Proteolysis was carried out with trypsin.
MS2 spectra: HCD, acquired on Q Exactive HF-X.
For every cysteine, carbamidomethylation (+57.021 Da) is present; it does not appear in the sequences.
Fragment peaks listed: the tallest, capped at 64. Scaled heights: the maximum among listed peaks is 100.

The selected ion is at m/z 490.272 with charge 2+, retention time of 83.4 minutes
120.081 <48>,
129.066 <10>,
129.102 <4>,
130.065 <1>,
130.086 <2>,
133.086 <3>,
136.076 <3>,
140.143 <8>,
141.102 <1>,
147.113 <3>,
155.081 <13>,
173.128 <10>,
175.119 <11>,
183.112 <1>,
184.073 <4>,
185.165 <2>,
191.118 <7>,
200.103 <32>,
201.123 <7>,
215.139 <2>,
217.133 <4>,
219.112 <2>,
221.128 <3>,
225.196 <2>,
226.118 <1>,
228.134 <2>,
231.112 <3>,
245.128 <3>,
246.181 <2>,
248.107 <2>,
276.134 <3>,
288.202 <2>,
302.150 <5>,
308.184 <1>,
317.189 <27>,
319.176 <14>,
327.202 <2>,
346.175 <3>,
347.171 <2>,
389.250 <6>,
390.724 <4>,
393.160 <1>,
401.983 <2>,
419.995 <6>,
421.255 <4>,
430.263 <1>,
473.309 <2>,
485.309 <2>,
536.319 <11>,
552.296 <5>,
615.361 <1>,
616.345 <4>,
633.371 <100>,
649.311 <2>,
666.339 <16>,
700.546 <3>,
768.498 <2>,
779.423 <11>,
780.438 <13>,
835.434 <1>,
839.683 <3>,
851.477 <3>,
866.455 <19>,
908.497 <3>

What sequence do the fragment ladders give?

With a charge of 2+, the precursor at m/z 490.272 amounts to 978.529 Da as a neutral molecule.

Start at 19.018 (water plus a proton) and follow the y series from the C-terminus:
y1 175.119: +156.101 = R
y2 288.202: +113.083 = L/I
y3 389.250: +101.048 = T
y4 536.319: +147.069 = F
y5 633.371: +97.052 = P
y6 780.438: +147.067 = F
y7 851.477: +71.039 = A
y8 908.497: +57.020 = G
MH+ minus the last y ion: 71.04 = A

b ladder, starting at 1.007 for a proton, read from the N-terminus:
b(n) 129.066: +128.059 = tentatively Q, or A + G, order unknown
b(n) 200.103: +71.037 = A
b(n) 347.171: +147.068 = F

The spectrum is assigned to AGAFPFTLR, calculated mass 978.529 Da. Telling L from I takes more than these masses.

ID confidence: high
Peak annotations: [(120.081, "imm(F)"), (129.066, "b2"), (175.119, "y1"), (191.118, "int. AF-CO"), (200.103, "b3"), (215.139, "int. TL"), (217.133, "int. FP-CO"), (219.112, "int. AF"), (245.128, "int. FP"), (276.134, "int. GAF"), (288.202, "y2"), (308.184, "y5-H2O²⁺"), (317.189, "y5²⁺"), (319.176, "a4"), (346.175, "int. PFT"), (347.171, "b4"), (389.250, "y3"), (390.724, "y6²⁺"), (536.319, "y4"), (615.361, "y5-H2O"), (616.345, "y5-NH3"), (633.371, "y5"), (780.438, "y6"), (851.477, "y7"), (908.497, "y8")]